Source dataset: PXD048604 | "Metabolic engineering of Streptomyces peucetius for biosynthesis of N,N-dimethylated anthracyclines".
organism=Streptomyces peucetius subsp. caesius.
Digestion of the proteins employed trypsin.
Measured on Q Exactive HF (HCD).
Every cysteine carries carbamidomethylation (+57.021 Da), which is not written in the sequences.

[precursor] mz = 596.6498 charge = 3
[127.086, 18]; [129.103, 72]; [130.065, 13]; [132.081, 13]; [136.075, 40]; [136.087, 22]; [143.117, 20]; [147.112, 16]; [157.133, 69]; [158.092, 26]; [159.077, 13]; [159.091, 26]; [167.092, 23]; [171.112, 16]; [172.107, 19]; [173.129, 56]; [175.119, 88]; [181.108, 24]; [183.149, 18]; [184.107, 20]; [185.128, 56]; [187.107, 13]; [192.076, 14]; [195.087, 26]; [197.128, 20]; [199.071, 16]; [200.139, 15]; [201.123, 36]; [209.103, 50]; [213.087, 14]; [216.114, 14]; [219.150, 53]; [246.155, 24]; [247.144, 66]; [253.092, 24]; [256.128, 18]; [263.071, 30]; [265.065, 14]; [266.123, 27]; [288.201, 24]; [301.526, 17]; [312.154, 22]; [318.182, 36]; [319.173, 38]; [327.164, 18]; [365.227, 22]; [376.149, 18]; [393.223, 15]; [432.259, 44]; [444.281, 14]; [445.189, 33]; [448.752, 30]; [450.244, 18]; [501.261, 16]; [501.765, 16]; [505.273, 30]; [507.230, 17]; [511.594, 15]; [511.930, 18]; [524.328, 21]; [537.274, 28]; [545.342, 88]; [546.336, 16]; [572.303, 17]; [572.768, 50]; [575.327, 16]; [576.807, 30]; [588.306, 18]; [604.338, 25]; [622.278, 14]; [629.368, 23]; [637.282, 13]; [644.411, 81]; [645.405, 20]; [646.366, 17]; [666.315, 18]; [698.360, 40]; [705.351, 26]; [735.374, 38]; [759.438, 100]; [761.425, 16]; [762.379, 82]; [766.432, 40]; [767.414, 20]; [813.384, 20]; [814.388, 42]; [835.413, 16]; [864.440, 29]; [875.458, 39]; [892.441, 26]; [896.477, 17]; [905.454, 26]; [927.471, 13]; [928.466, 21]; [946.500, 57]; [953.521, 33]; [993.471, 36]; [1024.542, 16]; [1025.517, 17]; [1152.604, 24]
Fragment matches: 759.44 -> y7 | 545.34 -> y5 | 175.12 -> y1 | 644.41 -> y6 | 157.13 -> a2 | 185.13 -> b2 | 572.77 -> b12(2+) | 432.26 -> y4 | 698.36 -> y14(2+) | 735.37 -> b15(2+) | 319.17 -> y3 | 953.52 -> y9 | 448.75 -> y8(2+) | 576.81 -> y12(2+) | 266.12 -> AHG internal | 892.44 -> b10 | 158.09 -> y1-17 | 159.09 -> immonium W | 1152.60 -> y12 | 365.23 -> a4 | 450.24 -> b5 | 511.93 -> y15(3+) M+1 | 896.48 -> y8 | 1024.54 -> y10 | 835.41 -> b9 | 511.59 -> y15(3+) | 393.22 -> b4
Suggested sequence: ALAHGWGAAGHDVLLGSR [firm, 99%]
Mods: none
Elemental formula: C79H122N26O22
Calculated mass: 1786.9227 Da
Explained intensity: 36%
Backbone bonds with an ion: 14 of 17